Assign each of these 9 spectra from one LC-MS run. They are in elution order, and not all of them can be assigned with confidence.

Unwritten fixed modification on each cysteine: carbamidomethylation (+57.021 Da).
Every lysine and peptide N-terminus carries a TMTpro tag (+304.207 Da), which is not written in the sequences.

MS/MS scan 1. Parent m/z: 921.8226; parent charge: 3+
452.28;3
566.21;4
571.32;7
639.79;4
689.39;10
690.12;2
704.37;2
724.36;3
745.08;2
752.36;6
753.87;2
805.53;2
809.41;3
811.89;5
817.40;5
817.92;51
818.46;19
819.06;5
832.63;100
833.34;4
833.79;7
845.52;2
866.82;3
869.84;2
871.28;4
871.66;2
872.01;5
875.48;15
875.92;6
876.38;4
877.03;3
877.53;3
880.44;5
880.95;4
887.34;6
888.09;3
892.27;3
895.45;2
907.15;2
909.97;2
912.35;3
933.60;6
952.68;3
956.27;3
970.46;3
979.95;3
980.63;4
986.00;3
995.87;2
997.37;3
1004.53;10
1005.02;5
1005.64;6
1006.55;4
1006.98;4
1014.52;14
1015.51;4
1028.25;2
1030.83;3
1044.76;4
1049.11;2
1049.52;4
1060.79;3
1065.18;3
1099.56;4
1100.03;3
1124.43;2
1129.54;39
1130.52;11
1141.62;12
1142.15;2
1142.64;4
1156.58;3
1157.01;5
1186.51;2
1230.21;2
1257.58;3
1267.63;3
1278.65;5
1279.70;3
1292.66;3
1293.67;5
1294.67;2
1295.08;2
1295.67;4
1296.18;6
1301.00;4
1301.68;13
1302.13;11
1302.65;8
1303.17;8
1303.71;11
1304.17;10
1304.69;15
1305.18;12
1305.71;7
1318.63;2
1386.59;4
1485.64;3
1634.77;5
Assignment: FNWYVN(deam)GAEVHHAQTKPR
Chance of being right: 99%
Molecular formula: C114[13C]14H189N31[15N]4O33; Precursor mass error: -2.8 ppm; Intensity explained: 36%; Precursor neutral mass: 2762.446 Da
Assignments: {"b1": 452.28, "b2": 566.21, "y9++": 689.39, "y3": 704.37, "a3": 724.36, "b3": 752.36, "y10++": 753.87, "y4": 805.53, "b11++": 811.89, "y12++": 817.92, "y13++": 875.48, "b12++": 880.44, "y5": 933.60, "b14++": 979.95, "y6": 1004.53, "b5": 1014.52, "b5 isotope": 1015.51, "y16++": 1099.56, "b6": 1129.54, "b6 isotope": 1130.52, "y7": 1141.62, "y17++": 1156.58, "b7": 1186.51, "b8": 1257.58, "y8": 1278.65, "y8 isotope": 1279.70, "b9": 1386.59, "b10": 1485.64, "y12": 1634.77}

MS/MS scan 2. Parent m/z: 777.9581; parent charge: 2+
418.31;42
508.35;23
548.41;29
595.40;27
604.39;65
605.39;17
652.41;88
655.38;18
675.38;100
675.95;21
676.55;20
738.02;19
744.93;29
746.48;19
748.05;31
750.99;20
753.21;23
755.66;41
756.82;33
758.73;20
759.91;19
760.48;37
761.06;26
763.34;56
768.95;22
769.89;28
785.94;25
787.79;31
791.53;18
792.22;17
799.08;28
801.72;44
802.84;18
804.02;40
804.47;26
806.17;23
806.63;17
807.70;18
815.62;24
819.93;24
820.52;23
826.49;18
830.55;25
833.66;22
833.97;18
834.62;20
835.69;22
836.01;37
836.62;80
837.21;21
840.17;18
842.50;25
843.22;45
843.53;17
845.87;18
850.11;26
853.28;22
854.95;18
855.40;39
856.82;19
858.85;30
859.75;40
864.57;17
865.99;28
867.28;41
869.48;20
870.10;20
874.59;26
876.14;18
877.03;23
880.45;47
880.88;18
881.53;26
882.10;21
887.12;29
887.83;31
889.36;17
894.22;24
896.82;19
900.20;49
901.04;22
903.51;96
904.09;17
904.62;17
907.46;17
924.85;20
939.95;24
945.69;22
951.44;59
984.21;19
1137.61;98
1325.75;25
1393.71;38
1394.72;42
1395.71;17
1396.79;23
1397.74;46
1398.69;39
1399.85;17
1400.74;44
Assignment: LWAVEGSGK
Chance of being right: 98%
Molecular formula: C59[13C]14H117N13[15N]4O19; Precursor mass error: -3.0 ppm; Intensity explained: 23%; Precursor neutral mass: 1553.902 Da
Assignments: {"b1": 418.31, "y2": 508.35, "y3": 595.40, "b2": 604.39, "b2 isotope": 605.39, "y4": 652.41, "b3": 675.38, "parent-H2O++": 768.95, "y6": 880.45, "b5": 903.51, "y7": 951.44, "y8": 1137.61}

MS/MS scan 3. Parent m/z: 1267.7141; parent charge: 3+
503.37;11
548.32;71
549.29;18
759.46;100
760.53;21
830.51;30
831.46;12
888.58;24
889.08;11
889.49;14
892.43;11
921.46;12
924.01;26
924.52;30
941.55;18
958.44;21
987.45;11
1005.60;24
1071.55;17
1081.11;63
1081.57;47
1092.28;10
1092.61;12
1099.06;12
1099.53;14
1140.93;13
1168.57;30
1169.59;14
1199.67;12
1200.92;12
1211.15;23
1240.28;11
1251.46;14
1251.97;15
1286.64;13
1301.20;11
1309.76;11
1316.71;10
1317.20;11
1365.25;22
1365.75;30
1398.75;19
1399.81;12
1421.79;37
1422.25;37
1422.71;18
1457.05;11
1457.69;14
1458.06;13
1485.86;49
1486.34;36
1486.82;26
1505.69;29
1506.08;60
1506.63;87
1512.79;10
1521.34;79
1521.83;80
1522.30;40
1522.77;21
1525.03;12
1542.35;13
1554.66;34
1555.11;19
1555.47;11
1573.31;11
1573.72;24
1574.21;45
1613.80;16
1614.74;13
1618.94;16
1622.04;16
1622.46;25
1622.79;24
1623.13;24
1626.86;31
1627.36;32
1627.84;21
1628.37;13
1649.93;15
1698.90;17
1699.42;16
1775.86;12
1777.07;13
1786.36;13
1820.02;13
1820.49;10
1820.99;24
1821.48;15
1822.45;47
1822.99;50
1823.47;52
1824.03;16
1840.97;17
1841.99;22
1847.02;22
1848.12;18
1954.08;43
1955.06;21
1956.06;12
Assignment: VVSQSSIYSQTENLIAGKSQIQAPNPK picked at isotope +1
Chance of being right: 35%
Also possible: VVSQSSIYSQ(deam)TENLIAGKSQIQAPNPK, 25%; VVSQSSIYSQTEN(deam)LIAGKSQIQAPNPK, 25%
Precursor neutral mass: 3800.120 Da (M+1 peak)
Assignments (top candidate): {"b2": 503.37, "y2": 548.32, "y2 isotope": 549.29, "y4": 759.46, "y4 isotope": 760.53, "y5": 830.51, "y5 isotope": 831.46, "y11++": 888.58, "b6": 892.43, "b14++": 921.46, "y12++": 924.01, "y6-NH3": 941.55, "y6": 958.44, "b7": 1005.60, "y7": 1071.55, "b8": 1168.57, "b8 isotope": 1169.59, "y8": 1199.67, "y9": 1286.64, "b19++": 1301.20, "y19++": 1317.20, "b20++": 1365.25, "y20++": 1398.75, "b21++": 1421.79, "b22++": 1485.86, "b23++": 1521.83, "y23++": 1542.35, "b12": 1613.80, "b12 isotope": 1614.74, "b25++": 1627.36, "y26++": 1698.90, "b14": 1840.97, "b14 isotope": 1841.99, "y12": 1847.02, "y12 isotope": 1848.12, "b15": 1954.08, "b15 isotope": 1955.06}

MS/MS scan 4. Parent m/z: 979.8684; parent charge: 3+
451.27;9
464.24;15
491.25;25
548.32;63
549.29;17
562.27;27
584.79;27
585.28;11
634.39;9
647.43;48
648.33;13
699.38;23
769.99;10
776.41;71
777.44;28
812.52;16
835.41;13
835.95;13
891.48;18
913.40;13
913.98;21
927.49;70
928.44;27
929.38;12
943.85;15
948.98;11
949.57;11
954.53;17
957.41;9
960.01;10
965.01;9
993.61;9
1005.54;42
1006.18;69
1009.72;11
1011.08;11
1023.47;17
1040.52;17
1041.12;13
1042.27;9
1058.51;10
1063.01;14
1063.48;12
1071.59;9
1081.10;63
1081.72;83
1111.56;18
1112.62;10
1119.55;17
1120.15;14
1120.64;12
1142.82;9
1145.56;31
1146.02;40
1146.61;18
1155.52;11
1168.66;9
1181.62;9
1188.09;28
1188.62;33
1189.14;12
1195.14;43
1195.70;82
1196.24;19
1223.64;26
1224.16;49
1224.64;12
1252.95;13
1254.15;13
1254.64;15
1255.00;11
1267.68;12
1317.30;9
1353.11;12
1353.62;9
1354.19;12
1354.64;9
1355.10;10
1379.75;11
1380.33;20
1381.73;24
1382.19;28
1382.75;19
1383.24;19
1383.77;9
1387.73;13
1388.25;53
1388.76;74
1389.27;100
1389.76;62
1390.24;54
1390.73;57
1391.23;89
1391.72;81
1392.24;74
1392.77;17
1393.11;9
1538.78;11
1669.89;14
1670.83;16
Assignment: WAHLDIAGVMTNKDEVPYLR picked at isotope +1
Chance of being right: 99%
Molecular formula: C121[13C]14H212N30[15N]4O36S; Intensity explained: 37%; Protein match: Cytosol aminopeptidase (LAP3, F6TQJ2); Precursor neutral mass: 2936.583 Da (M+1 peak)
Assignments: {"y3": 451.27, "b5++": 464.24, "b1": 491.25, "y4": 548.32, "y4 isotope": 549.29, "b2": 562.27, "b9++": 634.39, "y5": 647.43, "y5 isotope": 648.33, "b3": 699.38, "y10++": 769.99, "y6": 776.41, "y6 isotope": 777.44, "b4": 812.52, "y11++": 835.41, "y7": 891.48, "y13++": 913.40, "b5": 927.49, "b5 isotope": 928.44, "y14++": 948.98, "y15++": 1005.54, "b6": 1040.52, "y16++": 1063.01, "b14++": 1081.10, "b7": 1111.56, "b7 isotope": 1112.62, "y17++": 1119.55, "b15++": 1146.02, "b8": 1168.66, "y18++": 1188.62, "b16++": 1195.14, "y19++": 1223.64, "b9": 1267.68, "b19++": 1381.73, "y10": 1538.78, "y11": 1669.89, "y11 isotope": 1670.83}

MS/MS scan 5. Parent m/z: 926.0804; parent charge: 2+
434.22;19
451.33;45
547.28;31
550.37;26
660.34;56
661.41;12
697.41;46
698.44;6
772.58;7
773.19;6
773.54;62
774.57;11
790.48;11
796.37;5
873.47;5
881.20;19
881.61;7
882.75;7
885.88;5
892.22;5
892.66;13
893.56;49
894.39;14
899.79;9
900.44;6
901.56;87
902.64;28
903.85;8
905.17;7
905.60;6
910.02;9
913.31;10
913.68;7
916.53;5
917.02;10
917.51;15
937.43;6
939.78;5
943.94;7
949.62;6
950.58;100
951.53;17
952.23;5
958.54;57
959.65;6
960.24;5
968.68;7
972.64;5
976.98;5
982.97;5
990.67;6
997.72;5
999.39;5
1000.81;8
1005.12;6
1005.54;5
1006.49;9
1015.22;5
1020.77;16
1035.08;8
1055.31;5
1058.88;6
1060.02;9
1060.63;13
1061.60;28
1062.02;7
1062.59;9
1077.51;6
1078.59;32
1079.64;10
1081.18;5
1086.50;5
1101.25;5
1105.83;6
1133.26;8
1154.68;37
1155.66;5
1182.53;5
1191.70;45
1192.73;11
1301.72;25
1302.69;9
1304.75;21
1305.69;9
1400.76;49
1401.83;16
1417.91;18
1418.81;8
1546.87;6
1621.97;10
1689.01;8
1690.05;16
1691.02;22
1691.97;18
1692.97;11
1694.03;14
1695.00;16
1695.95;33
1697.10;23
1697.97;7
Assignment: ELLLQGPVFVK
Chance of being right: 99%
Molecular formula: C76[13C]14H149N15[15N]4O21; Precursor mass error: -3.5 ppm; Intensity explained: 65%; Precursor neutral mass: 1850.146 Da
Assignments: {"b1": 434.22, "y1": 451.33, "b2": 547.28, "y2": 550.37, "b3": 660.34, "b3 isotope": 661.41, "y3": 697.41, "y3 isotope": 698.44, "b4": 773.54, "b4 isotope": 774.57, "y4": 796.37, "y5": 893.56, "y5 isotope": 894.39, "b5": 901.56, "b5 isotope": 902.64, "parent-H2O++": 917.02, "y6": 950.58, "y6 isotope": 951.53, "b6": 958.54, "b6 isotope": 959.65, "y7-H2O": 1060.63, "y7-NH3": 1061.60, "y7": 1078.59, "y7 isotope": 1079.64, "b8": 1154.68, "b8 isotope": 1155.66, "y8": 1191.70, "y8 isotope": 1192.73, "b9": 1301.72, "b9 isotope": 1302.69, "y9": 1304.75, "y9 isotope": 1305.69, "b10": 1400.76, "b10 isotope": 1401.83, "y10": 1417.91, "y10 isotope": 1418.81}

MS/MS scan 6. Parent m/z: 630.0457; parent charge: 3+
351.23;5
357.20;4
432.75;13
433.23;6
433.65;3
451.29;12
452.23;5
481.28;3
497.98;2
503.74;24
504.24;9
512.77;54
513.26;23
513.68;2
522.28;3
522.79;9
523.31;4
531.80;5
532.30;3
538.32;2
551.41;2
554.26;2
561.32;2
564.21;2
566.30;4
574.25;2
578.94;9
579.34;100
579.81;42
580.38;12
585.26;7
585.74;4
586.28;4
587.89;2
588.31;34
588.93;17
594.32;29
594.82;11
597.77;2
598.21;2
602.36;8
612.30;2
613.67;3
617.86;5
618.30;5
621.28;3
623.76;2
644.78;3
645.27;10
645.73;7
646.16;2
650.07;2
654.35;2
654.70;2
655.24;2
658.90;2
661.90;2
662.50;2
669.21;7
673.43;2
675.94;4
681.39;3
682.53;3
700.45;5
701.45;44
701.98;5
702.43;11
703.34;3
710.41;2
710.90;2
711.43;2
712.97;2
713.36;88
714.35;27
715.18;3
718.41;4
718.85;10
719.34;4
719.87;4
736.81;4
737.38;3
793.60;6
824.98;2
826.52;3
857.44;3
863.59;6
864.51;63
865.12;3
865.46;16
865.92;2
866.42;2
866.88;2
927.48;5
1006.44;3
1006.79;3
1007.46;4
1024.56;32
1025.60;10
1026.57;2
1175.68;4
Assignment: ALLVYPTLPEALQR
Chance of being right: 99%
Molecular formula: C82[13C]7H147N19[15N]2O23; Precursor mass error: -0.1 ppm; Intensity explained: 58%; Precursor neutral mass: 1887.115 Da
Assignments: {"b5++": 432.75, "y9-H2O++": 503.74, "y9++": 512.77, "b7-H2O++": 522.79, "b8-H2O++": 579.34, "b8++": 588.31, "y10++": 594.32, "b3": 602.36, "y12++": 700.45, "b4 or b10++": 701.45, "y6": 713.36, "y6 isotope": 714.35, "y7": 826.52, "b5": 864.51, "y8": 927.48, "y9": 1024.56, "y9 isotope": 1025.60, "b8": 1175.68}

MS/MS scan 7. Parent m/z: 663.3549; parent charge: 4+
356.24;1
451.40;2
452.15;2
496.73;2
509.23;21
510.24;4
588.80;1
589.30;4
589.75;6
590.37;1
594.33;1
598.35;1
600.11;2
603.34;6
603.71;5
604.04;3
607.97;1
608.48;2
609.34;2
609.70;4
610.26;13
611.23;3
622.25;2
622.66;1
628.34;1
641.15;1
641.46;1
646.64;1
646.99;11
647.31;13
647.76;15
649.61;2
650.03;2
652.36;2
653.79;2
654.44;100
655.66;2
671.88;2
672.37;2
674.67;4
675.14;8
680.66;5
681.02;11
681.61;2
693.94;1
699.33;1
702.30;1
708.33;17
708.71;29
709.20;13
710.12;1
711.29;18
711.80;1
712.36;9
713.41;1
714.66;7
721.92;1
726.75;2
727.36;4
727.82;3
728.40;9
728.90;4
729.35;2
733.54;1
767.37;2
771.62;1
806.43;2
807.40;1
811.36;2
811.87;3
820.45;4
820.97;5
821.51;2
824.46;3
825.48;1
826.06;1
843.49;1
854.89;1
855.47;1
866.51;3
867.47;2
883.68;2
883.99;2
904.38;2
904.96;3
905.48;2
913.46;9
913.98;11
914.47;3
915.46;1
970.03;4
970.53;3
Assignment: SEFVVPHLELPSWLTTGNYR picked at isotope +1
Chance of being right: 99%
Molecular formula: C117[13C]7H186N28[15N]2O34; Intensity explained: 42%; Precursor neutral mass: 2649.390 Da (M+1 peak)
Assignments: {"y4": 509.23, "y4 isotope": 510.24, "y5": 610.26, "y5 isotope": 611.23, "y11++": 654.44, "y6": 711.29, "b10++": 728.40, "y7-H2O": 806.43, "y7-H2O isotope": 807.40, "b12++": 820.45, "y7": 824.46, "y7 isotope": 825.48, "b5": 866.51, "b5 isotope": 867.47, "b13++": 913.98, "b14++": 970.03}

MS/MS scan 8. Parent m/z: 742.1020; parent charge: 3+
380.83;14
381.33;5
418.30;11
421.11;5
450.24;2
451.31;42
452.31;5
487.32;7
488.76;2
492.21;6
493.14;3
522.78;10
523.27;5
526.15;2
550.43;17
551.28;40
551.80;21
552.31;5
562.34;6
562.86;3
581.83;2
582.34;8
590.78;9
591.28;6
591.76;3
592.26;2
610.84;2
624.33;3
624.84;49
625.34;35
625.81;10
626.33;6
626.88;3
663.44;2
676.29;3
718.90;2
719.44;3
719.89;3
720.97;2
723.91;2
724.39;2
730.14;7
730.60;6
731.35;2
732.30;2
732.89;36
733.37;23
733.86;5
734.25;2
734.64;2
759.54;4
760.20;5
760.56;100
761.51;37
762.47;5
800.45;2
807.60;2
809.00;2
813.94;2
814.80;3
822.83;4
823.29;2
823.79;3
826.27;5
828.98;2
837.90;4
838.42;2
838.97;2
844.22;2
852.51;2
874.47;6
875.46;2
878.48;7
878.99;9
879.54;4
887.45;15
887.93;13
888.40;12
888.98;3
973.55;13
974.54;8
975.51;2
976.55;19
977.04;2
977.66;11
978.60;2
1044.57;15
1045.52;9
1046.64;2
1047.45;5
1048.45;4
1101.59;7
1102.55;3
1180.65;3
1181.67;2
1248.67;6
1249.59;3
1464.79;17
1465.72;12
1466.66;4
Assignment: IPLDMVAGFN(deam)TPLVK
Chance of being right: 95%
Molecular formula: C91[13C]14H172N18[15N]4O27S; Precursor mass error: +0.3 ppm; Intensity explained: 60%; Precursor neutral mass: 2223.284 Da
Assignments: {"y4++": 380.83, "b1": 418.30, "y1": 451.31, "y1 isotope": 452.31, "b7++": 522.78, "y2": 550.43, "b8++": 551.28, "y7++": 562.34, "y8++": 590.78, "b9++": 624.84, "y3": 663.44, "b11++": 732.89, "y4": 760.56, "y4 isotope": 761.51, "b5": 874.47, "b5 isotope": 875.46, "b14++": 887.45, "b6": 973.55, "b6 isotope": 974.54, "y6": 976.55, "b7": 1044.57, "b7 isotope": 1045.52, "b8": 1101.59, "b8 isotope": 1102.55, "y8": 1180.65, "y8 isotope": 1181.67, "b9": 1248.67, "b9 isotope": 1249.59, "b11": 1464.79, "b11 isotope": 1465.72}

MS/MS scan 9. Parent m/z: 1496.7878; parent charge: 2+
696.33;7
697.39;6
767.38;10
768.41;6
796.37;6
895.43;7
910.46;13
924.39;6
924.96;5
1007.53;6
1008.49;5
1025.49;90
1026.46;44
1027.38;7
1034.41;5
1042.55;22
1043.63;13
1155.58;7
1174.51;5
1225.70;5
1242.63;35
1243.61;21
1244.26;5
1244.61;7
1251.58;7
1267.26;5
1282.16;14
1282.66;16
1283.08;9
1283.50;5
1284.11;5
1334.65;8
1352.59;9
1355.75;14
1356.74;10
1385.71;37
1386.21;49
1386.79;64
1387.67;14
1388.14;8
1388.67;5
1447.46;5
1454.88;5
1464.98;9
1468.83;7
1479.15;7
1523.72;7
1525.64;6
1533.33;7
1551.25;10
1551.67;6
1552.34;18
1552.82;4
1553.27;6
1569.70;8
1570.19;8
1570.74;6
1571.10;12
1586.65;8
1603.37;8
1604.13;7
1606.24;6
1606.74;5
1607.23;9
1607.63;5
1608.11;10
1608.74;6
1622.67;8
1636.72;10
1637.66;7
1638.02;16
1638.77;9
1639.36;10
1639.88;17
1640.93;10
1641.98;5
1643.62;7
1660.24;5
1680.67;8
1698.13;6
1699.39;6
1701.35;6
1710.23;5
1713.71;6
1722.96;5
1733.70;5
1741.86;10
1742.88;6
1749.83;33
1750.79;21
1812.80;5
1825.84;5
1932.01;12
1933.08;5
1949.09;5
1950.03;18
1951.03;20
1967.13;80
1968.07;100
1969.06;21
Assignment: AVTGYNDPETGNIISLFQAMNK picked at isotope +1
Chance of being right: 99%
Molecular formula: C120[13C]14H213N29[15N]4O41S; Intensity explained: 53%; Precursor neutral mass: 2991.561 Da (M+1 peak)
Assignments: {"y3": 696.33, "y4": 767.38, "b5": 796.37, "y5": 895.43, "b6": 910.46, "b7-H2O": 1007.53, "b7": 1025.49, "b7 isotope": 1026.46, "y6": 1042.55, "y6 isotope": 1043.63, "y7": 1155.58, "y8-NH3": 1225.70, "y8": 1242.63, "y8 isotope": 1243.61, "b9": 1251.58, "b10-H2O": 1334.65, "b10": 1352.59, "y9": 1355.75, "y9 isotope": 1356.74, "y10": 1468.83, "b12": 1523.72, "a13": 1608.74, "b13": 1636.72, "b13 isotope": 1637.66, "y12": 1639.88, "y12 isotope": 1640.93, "y13-H2O": 1722.96, "b14": 1749.83, "b14 isotope": 1750.79, "b16-H2O": 1932.01, "y15-H2O": 1949.09, "b16": 1950.03, "b16 isotope": 1951.03, "y15": 1967.13, "y15 isotope": 1968.07}

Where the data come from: Taxonomy: Macaca mulatta. Adult male rhesus macaques consumed daily THC edibles with stepwise dose increases, then stopped THC; each animal served as its own control. Seminal fluid was sampled before THC, at moderate and heavy THC doses, and after discontinuation, and compared by TMT quantitative proteomics. Experimental condition: run type: fraction series; material: seminal fluid; mixed conditions: pre-THC, moderate THC, heavy THC and post-discontinuation samples plus pooled reference. The digestion used trypsin. The experiment used Orbitrap Fusion as its mass spectrometer. Low-resolution MS/MS; allow 0.5 m/z on fragment masses.